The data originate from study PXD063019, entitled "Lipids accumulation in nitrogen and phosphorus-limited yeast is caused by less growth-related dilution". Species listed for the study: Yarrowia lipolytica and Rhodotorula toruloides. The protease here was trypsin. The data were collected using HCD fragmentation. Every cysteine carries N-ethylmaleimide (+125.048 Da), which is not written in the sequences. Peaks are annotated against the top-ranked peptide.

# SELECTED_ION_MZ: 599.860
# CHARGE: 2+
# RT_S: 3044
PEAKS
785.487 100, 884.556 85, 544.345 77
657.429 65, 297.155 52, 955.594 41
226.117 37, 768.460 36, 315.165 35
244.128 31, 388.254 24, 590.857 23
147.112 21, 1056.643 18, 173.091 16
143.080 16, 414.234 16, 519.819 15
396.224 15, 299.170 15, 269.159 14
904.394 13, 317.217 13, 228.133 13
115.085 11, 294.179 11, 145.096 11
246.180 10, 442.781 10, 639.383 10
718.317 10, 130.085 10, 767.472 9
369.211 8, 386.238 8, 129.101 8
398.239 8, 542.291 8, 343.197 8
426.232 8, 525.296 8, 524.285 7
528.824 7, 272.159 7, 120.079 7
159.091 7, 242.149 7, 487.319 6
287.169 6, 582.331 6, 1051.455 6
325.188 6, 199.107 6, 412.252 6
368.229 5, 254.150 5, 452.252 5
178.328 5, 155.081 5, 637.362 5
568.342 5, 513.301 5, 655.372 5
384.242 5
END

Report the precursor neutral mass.
The calculation (m/z − 1.00728) × 2 returns 1197.705 Da.

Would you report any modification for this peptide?
No, there is none to report.

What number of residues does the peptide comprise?
The peptide has 13 residues.

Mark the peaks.
147.11 (y1); 246.18 (y2); 317.22 (y3); 388.25 (y4); 487.32 (y5); 544.35 (y6); 657.43 (y7); 785.49 (y8); 884.56 (y9); 442.78 (y9^2); 955.59 (y10); 1056.64 (y11); 528.82 (y11^2); 143.08 (b2); 244.13 (b3); 315.17 (b4); 414.23 (b5); 542.29 (b6); 655.37 (b7); 129.10 (y1-18); 130.09 (y1-17); 768.46 (y8-17); 519.82 (y11-18^2); 226.12 (b3-18); 297.16 (b4-18); 396.22 (b5-18); 524.29 (b6-18); 637.36 (b7-18); 115.09 (a2); 287.17 (a4); 386.24 (a5); 590.86 (parent-18^2); 145.10 (AT-28 internal); 155.08 (AT-18 internal); 173.09 (AT internal); 228.13 (VQ internal); 242.15 (QL internal); 254.15 (TAV-18 internal); 272.16 (TAV internal); 299.17 (AVQ internal); 343.20 (ATAV internal); 398.24 (VQLG internal); 412.25 (AVQL internal)

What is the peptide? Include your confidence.
AATAVQLGVAAVK 0.99

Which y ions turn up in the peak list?
y1, y2, y3, y4, y5, y6, y7, y8, y9, y10 and y11.

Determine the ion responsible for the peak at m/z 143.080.
The ion at m/z 143.080 is b2, corresponding to the first 2 residues (AA), charge 1+.

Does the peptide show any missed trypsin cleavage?
None.

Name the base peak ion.
m/z 785.487 is assigned as y8, that is, the last 8 residues (QLGVAAVK), charge 1+.